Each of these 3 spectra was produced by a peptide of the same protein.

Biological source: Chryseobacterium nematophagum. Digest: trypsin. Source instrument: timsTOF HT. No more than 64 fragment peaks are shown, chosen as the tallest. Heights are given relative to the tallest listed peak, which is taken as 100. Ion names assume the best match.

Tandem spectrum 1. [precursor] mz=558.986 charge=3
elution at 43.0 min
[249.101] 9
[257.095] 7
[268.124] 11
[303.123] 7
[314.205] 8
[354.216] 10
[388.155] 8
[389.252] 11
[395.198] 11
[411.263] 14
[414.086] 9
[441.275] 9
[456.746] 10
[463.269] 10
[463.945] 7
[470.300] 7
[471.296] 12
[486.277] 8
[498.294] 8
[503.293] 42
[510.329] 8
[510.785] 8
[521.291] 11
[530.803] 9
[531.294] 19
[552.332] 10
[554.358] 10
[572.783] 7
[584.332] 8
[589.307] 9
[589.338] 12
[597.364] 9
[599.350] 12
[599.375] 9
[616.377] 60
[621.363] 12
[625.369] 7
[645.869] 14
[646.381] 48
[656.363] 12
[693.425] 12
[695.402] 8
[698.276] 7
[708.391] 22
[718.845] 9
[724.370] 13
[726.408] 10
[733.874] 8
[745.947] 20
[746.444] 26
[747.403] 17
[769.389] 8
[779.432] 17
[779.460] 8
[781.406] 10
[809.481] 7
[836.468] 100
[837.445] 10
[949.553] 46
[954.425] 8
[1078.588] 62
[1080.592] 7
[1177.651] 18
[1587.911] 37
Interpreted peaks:
- 389.25: y3
- 503.29: y4
- 616.38: y5
- 779.43: y6
- 836.47: y7
- 949.55: y8
- 1078.59: y9
- 1177.65: y10
- 589.34: y10++
- 645.87: y11++
- 695.40: y12++
- 463.95: y12+++
- 745.95: y13++
- 1587.91: y14
- 498.29: b5
- 597.36: b6
- 726.41: b7
- 486.28: y4-NH3
- 599.35: y5-NH3
- 530.80: y9-H2O++
- 531.29: y9-NH3++
- 268.12: b3-H2O
- 708.39: b7-H2O
- 470.30: a5
- 411.26: internal PTVL
- 441.28: internal VLVE
- 510.33: internal PTVLV
- 746.44: y13++ 13C
Candidate: SPTVLVELGYINNKK (prob. 99%)

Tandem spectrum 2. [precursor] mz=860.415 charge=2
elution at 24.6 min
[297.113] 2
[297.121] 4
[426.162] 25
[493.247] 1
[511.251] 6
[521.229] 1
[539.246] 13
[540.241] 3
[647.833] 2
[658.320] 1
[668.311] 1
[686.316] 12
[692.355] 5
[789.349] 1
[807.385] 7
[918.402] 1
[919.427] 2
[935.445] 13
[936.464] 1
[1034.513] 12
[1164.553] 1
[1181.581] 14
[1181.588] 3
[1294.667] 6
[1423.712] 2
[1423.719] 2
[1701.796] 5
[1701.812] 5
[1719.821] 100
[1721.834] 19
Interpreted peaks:
- 692.36: y6
- 807.39: y7
- 935.45: y8
- 1034.51: y9
- 1181.58: y10
- 1294.67: y11
- 647.83: y11++
- 1423.71: y12
- 297.12: b3
- 426.16: b4
- 539.25: b5
- 686.32: b6
- 1164.55: y10-NH3
- 668.31: b6-H2O
- 511.25: a5
- 658.32: a6
- 1719.82: prec
Candidate: (-17.03)-QGQEIFVQDNESSKK (prob. 99%)

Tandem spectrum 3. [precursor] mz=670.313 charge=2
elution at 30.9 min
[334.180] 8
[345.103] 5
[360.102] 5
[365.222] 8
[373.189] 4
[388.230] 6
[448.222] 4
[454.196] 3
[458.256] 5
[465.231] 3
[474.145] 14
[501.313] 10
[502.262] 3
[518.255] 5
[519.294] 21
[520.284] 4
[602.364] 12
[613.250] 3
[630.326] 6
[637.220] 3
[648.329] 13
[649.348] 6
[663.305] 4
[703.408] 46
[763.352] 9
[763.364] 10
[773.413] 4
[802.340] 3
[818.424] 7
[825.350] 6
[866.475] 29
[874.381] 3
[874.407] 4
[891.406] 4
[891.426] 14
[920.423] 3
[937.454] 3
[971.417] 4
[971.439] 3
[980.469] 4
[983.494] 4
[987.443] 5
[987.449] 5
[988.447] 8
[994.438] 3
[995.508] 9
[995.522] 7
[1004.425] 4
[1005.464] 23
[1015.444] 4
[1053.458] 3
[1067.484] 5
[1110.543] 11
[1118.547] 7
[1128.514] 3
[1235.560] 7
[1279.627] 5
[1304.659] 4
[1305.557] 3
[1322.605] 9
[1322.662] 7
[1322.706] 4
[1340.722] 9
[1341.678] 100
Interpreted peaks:
- 388.23: y3
- 501.31: y4
- 602.36: y5
- 703.41: y6
- 866.48: y7
- 995.52: y8
- 1110.54: y9
- 345.10: b3
- 474.15: b4
- 637.22: b5
- 360.10: internal DDE
Candidate: NDDEYTTLVNR (prob. 99%)
Likely interfering peptide: GYINQDEPFQK/2 at m/z 669.82, with b4 448.22, y4 519.29, y6 763.36, y7 891.43, y8 1005.46, y9 1118.55

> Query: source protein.
N-acetylmuramoyl-L-alanine amidase (D1632_06280, A0A3M7LB26).

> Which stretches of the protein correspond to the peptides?
NDDEYTTLVNR (75-85), QGQEIFVQDNESSKK (113-127), SPTVLVELGYINNKK (154-168).

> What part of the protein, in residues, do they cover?
That is 41 of 193 residues, so 21%.